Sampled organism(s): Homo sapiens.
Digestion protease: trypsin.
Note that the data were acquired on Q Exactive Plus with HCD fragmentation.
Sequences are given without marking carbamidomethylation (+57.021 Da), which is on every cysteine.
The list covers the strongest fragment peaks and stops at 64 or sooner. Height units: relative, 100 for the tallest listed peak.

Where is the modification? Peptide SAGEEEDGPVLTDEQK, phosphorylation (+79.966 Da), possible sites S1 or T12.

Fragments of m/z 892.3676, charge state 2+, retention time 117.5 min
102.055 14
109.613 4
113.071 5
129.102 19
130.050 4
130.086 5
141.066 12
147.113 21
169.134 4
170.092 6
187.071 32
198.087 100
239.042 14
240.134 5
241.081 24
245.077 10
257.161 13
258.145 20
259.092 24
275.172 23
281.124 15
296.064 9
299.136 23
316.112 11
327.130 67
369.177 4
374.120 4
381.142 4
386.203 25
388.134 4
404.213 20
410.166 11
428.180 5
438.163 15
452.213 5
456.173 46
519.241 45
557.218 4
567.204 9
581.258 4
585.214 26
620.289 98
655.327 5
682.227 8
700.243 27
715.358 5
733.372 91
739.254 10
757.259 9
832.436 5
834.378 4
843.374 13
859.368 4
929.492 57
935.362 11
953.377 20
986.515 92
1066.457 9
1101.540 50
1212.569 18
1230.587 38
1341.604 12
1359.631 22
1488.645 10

Evidence: y5 at 620.289, y6 at 733.372 and y9 at 986.515. Fits S1. Does not fit T12. S1 bears the modification, and the peptide is S(ph)AGEEEDGPVLTDEQK.

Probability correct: 0.99
Ion assignments: 102.055 -> immonium E; 129.102 -> y1-H2O; 130.086 -> y1-NH3; 141.066 -> b2-H3PO4; 147.113 -> y1; 187.071 -> int. GE; 198.087 -> b3-H3PO4; 239.042 -> b2; 241.081 -> int. EE-H2O; 245.077 -> int. ED; 257.161 -> y2-H2O; 258.145 -> y2-NH3; 259.092 -> int. EE; 275.172 -> y2; 296.064 -> b3; 316.112 -> int. GEE; 327.130 -> b4-H3PO4; 369.177 -> int. DGPV; 374.120 -> int. EED; 386.203 -> y3-H2O; 388.134 -> int. EEE; 404.213 -> y3; 456.173 -> b5-H3PO4; 519.241 -> y4; 585.214 -> b6-H3PO4; 620.289 -> y5; 655.327 -> int. PVLTDE; 700.243 -> b7-H3PO4; 715.358 -> y6-H2O; 733.372 -> y6; 757.259 -> b8-H3PO4; 832.436 -> y7; 843.374 -> p-H3PO4 2+; 929.492 -> y8; 953.377 -> b10-H3PO4; 986.515 -> y9; 1101.540 -> y10; 1212.569 -> y11-H2O; 1230.587 -> y11; 1341.604 -> y12-H2O; 1359.631 -> y12